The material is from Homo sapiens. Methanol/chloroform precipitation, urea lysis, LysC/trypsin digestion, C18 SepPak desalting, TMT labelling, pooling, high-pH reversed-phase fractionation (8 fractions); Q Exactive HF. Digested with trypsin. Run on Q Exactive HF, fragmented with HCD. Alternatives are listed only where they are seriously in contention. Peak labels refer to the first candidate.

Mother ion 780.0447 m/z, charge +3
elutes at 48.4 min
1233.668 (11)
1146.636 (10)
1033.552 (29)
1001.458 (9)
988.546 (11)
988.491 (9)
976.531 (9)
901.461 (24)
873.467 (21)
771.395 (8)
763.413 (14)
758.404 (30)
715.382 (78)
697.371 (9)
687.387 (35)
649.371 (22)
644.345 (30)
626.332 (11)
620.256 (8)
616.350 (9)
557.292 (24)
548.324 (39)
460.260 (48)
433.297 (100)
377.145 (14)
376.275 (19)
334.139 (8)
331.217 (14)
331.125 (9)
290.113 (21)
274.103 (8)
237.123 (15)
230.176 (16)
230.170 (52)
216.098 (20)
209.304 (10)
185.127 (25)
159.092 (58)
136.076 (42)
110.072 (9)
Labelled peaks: 376.275 = y1 +K(+229.16), 433.297 = y2 +G, 548.324 = y3 +N(+0.98), 649.371 = y4 +T, 763.413 = y5 +N, 331.217 = b1 +(+229.16)-T, 460.260 = b2 +E, 644.345 = b4 +PS, 715.382 = b5 +A, 901.461 = b6 +W, 988.491 = b7 +S, 626.332 = b4-18, 697.371 = b5-18, 616.350 = a4, 687.387 = a5, 873.467 = a6, 216.098 = SQ internal, 274.103 = DTG internal, 331.125 = SQD internal, 159.092 = immonium W, 230.170 = whole tag
Candidate: (+229.16)-TEPSAWSQDTGDANTN(+0.98)GK(+229.16)
Match probability: 0.99
Lower-ranked matches: nothing close
Formula: C92[13C]8H154N24[15N]2O38
Precursor error: -0.2 ppm
Share of listed intensity explained: 67%
Bond coverage: 11 of 17
Taxon: Homo sapiens
Precursor neutral mass: 2337.112 Da
Residues the ladder does not order: P3-S4, Q8-A13